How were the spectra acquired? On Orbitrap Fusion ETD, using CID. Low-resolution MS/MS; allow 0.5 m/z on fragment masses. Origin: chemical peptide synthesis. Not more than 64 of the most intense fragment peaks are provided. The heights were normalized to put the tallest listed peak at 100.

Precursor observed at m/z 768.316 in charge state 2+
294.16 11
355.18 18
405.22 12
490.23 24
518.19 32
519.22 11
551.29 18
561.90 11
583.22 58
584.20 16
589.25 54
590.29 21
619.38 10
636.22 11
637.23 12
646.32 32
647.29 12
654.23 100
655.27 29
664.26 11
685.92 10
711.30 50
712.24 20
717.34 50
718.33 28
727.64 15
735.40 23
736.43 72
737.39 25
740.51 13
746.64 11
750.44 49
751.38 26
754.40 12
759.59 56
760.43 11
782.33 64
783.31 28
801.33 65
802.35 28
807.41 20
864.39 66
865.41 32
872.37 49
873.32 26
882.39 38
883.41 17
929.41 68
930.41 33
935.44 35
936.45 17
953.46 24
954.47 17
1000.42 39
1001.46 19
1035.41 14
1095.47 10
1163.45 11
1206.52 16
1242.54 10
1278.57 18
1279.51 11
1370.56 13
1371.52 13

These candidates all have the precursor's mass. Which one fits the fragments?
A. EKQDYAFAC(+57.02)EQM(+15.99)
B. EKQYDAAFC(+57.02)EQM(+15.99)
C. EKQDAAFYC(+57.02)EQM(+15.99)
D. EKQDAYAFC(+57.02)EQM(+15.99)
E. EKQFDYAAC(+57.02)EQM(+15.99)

Candidate A, EKQDYAFAC(+57.02)EQM(+15.99). Matched b and y ions by option: 14 for A, 11 for B, 9 for C, 10 for D and 9 for E.

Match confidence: very strong, 99%
Ions assigned: y(2) (294.16) | y(4) (583.22) | y(5) (654.23) | y(6) (801.33) | y(7) (872.37) | y(8) (1035.41) | y(10) (1278.57) | b(5) (664.26) | b(6) (735.40) | b(7) (882.39) | b(8) (953.46) | b(10) (1242.54) | b(11) (1370.56) | b(11)++ (685.92) | y(3)-H2O (405.22) | y(5)-H2O (636.22) | y(5)-NH3 (637.23) | b(5)-H2O (646.32) | b(6)-H2O (717.34) | b(7)-H2O (864.39) | b(8)-H2O (935.44) | b(9)-H2O (1095.47) | prec-H2O++ (759.59) | y(4) isotope (584.20) | y(5) isotope (655.27) | y(6) isotope (802.35) | b(7)-H2O isotope (865.41) | y(7) isotope (873.32) | b(7) isotope (883.41) | b(8) isotope (954.47) | y(10) isotope (1279.51) | b(11) isotope (1371.52)